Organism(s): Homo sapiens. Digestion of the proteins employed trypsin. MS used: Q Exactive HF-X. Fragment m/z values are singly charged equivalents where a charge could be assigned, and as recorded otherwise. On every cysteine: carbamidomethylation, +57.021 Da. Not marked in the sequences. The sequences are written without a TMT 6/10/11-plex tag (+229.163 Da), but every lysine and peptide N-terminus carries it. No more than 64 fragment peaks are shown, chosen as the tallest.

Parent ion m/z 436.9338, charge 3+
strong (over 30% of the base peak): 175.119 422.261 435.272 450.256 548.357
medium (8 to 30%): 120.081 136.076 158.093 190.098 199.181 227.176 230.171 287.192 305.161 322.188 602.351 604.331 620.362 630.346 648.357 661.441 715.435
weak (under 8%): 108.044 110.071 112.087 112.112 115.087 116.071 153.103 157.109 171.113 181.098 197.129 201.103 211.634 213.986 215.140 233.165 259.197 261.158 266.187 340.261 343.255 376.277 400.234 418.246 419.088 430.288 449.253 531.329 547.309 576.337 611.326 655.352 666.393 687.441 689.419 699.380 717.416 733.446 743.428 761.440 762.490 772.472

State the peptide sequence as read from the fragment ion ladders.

Since the precursor at m/z 436.9338 has charge 3+, its neutral mass is 1307.780 Da.

Here is the y series, read from the C-terminus and starting from water plus a proton (19.018):
y1 175.119: +156.101 = R
y2 322.188: +147.069 = F
y3 435.272: +113.084 = L/I
y4 548.357: +113.085 = L/I
y5 661.441: +113.084 = L/I
y6 762.490: +101.049 = T
Last y ion to MH+: 546.30 = maybe M + W, after taking off the terminal +229.16; order not shown

From a start of one proton (1.007), the b ions read from the N-terminal end:
b1 287.192: +286.185 = G with the terminal +229.16
b2 450.256: +163.064 = Y
b3 547.309: +97.053 = P
b4 648.357: +101.048 = T
b5 761.440: +113.083 = L/I

matched_peptide = GYPTLLLFR; calculated_mass = 1307.780 Da. The ladders do not distinguish L from I.

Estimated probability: 99%
Annotation:
450.256  b_2
548.357  y_4
435.272  y_3
422.261  a_2
175.119  y_1
630.346  b_4-H2O
287.192  b_1
648.357  b_4
305.161  y_2-NH3
322.188  y_2
661.441  y_5
120.081  imm. F
199.181  internal-LL-CO
136.076  imm. Y
230.171  whole tag
227.176  internal-LL
158.093  y_1-NH3
620.362  a_4
233.165  internal-LF-CO
418.246  y_3-NH3
733.446  a_5
261.158  internal-LF
761.440  b_5
547.309  b_3
259.197  a_1
762.490  y_6
531.329  y_4-NH3
112.087  imm. R-NH3
743.428  b_5-H2O
197.129  internal-TL-H2O
215.140  internal-TL
340.261  internal-LLL
157.109  y_1-H2O